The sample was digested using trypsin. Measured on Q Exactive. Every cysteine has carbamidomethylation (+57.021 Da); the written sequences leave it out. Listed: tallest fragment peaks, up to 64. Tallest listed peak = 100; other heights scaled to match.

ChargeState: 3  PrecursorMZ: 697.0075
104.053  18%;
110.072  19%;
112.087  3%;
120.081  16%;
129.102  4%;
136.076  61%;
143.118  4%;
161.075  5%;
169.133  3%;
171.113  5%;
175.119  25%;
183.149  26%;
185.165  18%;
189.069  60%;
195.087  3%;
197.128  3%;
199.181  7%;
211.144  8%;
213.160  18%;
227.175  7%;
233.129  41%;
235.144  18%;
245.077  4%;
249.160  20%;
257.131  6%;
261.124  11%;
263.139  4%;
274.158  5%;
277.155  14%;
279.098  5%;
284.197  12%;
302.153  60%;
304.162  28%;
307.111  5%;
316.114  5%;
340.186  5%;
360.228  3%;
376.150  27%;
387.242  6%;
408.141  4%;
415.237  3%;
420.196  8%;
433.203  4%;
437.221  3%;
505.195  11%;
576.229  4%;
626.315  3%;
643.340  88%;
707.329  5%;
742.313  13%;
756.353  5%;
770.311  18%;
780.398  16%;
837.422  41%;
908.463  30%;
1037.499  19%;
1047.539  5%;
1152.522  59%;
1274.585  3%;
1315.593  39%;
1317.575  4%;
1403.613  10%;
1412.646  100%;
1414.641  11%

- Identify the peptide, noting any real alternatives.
  MGLLYVPYDEAGHPIEER (firm)

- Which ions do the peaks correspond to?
  * 175.12 = y1 +R
* 304.16 = y2 +E
* 433.20 = y3 +E
* 643.34 = y5 +PI
* 780.40 = y6 +H
* 837.42 = y7 +G
* 908.46 = y8 +A
* 1037.50 = y9 +E
* 1152.52 = y10 +D
* 1315.59 = y11 +Y
* 1412.65 = y12 +P
* 756.35 = y13^2 +V
* 189.07 = b2 +MG
* 302.15 = b3 +L
* 415.24 = b4 +L
* 626.32 = y5-NH3
* 161.08 = a2
* 274.16 = a3
* 387.24 = a4
* 143.12 = GL-CO internal
* 169.13 = VP-CO internal
* 171.11 = GL internal
* 183.15 = PI-CO internal
* 195.09 = GH internal
* 197.13 = VP internal
* 199.18 = LL-CO internal
* 211.14 = PI internal
* 227.18 = LL internal
* 233.13 = PY-CO internal
* 235.14 = YV-CO internal
* 245.08 = DE internal
* 249.16 = LY-CO internal
* 261.12 = PY internal
* 263.14 = YV internal
* 277.16 = LY internal
* 279.10 = YD internal
* 284.20 = GLL internal
* 316.11 = DEA internal
* 340.19 = PIE internal
* 376.15 = PYD internal
* 408.14 = YDE internal
* 505.20 = PYDE internal
* 576.23 = PYDEA internal
* 104.05 = imm M
* 110.07 = imm H
* 112.09 = imm R-NH3
* 136.08 = imm Y

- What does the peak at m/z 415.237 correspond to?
  You are looking at b4 at m/z 415.237, which corresponds to the first 4 residues (MGLL), charge 1+.

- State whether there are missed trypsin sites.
  Missed cleavages: none.